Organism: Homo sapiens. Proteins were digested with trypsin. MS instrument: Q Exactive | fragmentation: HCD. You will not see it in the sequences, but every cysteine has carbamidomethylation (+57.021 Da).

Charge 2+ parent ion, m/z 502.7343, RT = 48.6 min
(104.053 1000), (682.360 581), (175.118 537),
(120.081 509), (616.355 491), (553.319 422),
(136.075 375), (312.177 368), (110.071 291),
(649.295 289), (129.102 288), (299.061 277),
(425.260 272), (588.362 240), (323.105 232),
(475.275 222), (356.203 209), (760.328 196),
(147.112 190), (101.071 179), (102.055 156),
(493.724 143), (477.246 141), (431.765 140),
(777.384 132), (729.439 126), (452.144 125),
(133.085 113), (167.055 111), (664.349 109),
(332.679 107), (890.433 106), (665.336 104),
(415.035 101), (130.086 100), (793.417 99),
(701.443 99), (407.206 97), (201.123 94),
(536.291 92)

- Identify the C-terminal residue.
  It is arginine (R).

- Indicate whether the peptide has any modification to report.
  Yes. What should be reported: formylation on the N-terminus.

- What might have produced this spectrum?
  [+27.9949]-YMEQLHR (85%); else something else (15%)

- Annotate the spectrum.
  101.071  imm(Q)
102.055  imm(E)
104.053  imm(M)
110.071  imm(H)
136.075  imm(Y)
175.118  y1
312.177  y2
323.105  b2
332.679  y5-H2O²⁺
407.206  y6²⁺
425.260  y3
452.144  b3
493.724  prec-H2O²⁺
536.291  y4-NH3
553.319  y4
664.349  y5-H2O
665.336  y5-NH3
682.360  y5

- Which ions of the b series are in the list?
  b2 and b3.